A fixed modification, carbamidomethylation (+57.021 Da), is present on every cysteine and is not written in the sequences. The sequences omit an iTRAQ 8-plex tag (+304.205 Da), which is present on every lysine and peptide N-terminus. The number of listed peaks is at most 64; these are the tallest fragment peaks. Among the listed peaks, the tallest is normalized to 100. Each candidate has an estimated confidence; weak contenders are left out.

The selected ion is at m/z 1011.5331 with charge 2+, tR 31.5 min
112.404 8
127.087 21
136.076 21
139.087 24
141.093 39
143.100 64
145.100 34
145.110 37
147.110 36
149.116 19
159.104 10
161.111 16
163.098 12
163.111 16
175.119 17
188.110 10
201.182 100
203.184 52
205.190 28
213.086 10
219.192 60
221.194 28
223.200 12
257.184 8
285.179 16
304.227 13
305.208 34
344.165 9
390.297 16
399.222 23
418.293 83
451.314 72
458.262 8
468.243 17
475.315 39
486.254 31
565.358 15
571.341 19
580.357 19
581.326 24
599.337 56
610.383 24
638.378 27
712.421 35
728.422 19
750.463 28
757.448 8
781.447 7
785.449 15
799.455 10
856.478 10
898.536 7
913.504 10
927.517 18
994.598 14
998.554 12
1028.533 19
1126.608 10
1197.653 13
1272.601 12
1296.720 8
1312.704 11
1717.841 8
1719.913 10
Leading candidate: LGYFQDEDGIEK, 99%
Modifications: only the fixed ones; Theoretical neutral mass: 2021.0567 Da; Precursor mass error: -2.5 ppm; Intensity explained: 26%; Bond coverage: 9 of 11; Measured neutral mass: 2021.052 Da
Ions assigned: 136.076 -> imm Y; 390.297 -> a1; 418.293 -> b1; 451.314 -> y1; 475.315 -> b2; 580.357 -> y2; 610.383 -> a3; 638.378 -> b3; 750.463 -> y4; 757.448 -> a4; 785.449 -> b4; 913.504 -> b5; 1028.533 -> b6; 1272.601 -> b8

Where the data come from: Organism: Microcystis aeruginosa. Conditions of this sample: strain: FACHB-905; material: cells; medium: BG-11 with varied phosphorus; time: 7 days; mixed conditions: phosphorus 5.4 mg/L (2 replicates), 0.054 mg/L (3 replicates), 0 mg/L (3 replicates); fraction: SCX fraction 6. Peptides were produced with trypsin as the protease. Acquired on Q Exactive HF with HCD.